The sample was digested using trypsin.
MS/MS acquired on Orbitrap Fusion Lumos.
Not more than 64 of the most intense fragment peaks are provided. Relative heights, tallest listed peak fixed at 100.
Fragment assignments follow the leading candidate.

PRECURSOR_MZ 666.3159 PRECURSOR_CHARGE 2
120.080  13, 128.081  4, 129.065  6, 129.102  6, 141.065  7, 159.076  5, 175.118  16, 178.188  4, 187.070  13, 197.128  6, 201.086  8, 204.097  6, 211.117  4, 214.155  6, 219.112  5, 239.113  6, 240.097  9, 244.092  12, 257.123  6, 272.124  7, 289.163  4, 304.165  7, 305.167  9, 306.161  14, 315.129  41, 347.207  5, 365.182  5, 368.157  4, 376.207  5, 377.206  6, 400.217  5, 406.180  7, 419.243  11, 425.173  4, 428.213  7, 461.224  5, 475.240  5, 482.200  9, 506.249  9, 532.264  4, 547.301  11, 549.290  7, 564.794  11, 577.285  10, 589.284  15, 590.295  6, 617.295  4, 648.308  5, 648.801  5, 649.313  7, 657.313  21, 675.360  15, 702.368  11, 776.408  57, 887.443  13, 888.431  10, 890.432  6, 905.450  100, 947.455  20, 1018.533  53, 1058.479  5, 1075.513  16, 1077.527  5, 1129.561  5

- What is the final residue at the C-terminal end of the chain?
  Arginine [R].

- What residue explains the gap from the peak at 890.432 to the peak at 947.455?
  The spacing of 57.023 matches glycine (G), whose residue mass is 57.021.

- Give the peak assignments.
  * 175.118 = y1
* 239.113 = b2-18
* 240.097 = b2-17
* 257.123 = b2
* 289.163 = y2
* 368.157 = b3-17
* 425.173 = b4-17
* 475.240 = y3
* 482.200 = b5-17
* 589.284 = y4
* 657.313 = parent-18^2
* 702.368 = y5
* 890.432 = y7
* 947.455 = y8
* 1058.479 = y9-17
* 1075.513 = y9

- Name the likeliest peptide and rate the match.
  QQQGGMINWNR (confident)

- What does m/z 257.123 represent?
  The peak at m/z 257.123 comes from b2, that is, the first 2 residues (QQ), charge 1+.

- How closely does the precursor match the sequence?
  Calculation gives m/z 666.3173, hence an error of -2.1 ppm.

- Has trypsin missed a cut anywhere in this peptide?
  Zero.

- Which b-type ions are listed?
  b2.